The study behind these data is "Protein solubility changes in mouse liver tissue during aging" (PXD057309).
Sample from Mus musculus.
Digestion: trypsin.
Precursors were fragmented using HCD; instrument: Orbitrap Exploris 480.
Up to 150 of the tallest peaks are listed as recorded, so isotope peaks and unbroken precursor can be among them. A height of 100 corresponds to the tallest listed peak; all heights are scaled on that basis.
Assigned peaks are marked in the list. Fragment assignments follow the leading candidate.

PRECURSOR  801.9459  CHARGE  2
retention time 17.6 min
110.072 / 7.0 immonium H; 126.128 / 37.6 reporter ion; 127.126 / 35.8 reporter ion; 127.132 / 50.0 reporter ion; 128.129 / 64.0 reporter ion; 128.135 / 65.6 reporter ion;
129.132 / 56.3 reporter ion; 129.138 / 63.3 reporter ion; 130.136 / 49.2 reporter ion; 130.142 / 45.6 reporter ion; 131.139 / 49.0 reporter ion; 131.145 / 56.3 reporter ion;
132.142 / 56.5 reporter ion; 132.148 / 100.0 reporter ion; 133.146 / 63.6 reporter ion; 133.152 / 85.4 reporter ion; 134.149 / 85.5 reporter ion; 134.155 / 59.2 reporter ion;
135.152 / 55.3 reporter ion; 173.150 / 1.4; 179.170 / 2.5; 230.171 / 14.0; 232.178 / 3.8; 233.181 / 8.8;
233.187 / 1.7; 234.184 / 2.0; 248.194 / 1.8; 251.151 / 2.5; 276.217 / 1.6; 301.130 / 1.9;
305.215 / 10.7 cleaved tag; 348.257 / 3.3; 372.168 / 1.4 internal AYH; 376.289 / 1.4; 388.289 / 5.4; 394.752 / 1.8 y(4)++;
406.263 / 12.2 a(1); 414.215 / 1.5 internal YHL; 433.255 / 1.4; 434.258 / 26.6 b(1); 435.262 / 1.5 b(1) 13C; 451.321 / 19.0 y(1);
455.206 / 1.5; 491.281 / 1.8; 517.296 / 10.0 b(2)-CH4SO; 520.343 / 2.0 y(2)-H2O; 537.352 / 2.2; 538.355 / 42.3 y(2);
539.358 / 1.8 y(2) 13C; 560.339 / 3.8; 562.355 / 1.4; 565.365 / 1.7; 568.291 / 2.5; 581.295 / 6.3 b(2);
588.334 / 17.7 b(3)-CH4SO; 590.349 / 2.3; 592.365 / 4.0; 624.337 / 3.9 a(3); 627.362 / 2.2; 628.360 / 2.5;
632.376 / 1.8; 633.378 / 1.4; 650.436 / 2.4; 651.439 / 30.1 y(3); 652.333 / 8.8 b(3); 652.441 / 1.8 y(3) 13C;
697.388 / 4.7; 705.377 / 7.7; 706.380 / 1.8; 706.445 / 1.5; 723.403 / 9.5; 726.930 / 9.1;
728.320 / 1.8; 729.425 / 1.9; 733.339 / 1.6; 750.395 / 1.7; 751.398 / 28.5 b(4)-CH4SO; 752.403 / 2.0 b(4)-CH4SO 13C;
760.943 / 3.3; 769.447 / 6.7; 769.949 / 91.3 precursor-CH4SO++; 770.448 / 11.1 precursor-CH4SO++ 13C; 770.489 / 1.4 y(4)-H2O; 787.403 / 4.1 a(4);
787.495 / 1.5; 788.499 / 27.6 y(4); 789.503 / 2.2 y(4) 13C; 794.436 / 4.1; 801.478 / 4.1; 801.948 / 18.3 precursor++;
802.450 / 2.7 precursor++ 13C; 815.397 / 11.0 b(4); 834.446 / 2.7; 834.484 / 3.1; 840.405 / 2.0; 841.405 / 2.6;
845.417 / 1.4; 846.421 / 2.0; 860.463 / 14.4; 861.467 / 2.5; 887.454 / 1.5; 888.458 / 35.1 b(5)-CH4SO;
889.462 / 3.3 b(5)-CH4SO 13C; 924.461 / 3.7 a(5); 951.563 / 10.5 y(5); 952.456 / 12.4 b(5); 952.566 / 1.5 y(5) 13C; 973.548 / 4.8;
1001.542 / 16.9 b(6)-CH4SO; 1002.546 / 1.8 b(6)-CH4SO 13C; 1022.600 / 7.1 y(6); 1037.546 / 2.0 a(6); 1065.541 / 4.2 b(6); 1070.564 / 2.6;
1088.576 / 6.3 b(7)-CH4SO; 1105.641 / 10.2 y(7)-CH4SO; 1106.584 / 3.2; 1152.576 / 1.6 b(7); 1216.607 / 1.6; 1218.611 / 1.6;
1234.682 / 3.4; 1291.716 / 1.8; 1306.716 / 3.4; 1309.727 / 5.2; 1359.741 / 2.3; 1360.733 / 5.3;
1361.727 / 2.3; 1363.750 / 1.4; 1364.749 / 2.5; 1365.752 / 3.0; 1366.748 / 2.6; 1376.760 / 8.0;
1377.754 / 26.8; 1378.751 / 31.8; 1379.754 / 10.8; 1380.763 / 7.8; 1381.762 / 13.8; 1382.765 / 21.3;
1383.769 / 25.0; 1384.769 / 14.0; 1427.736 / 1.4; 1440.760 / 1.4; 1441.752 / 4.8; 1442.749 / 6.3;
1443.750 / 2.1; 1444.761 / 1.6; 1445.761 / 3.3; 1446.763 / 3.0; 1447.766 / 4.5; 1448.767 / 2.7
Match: (+304.21)-EM(+15.99)AYHLSK(+304.21) (prob. 99%)
Modified residues: a TMTpro tag on the N-terminus, oxidation on M2 and a TMTpro tag on K8 | Mass error: +2.5 ppm | Matched intensity: 79% | From protein: 11-beta-hydroxysteroid dehydrogenase 1 (Hsd11b1, P50172)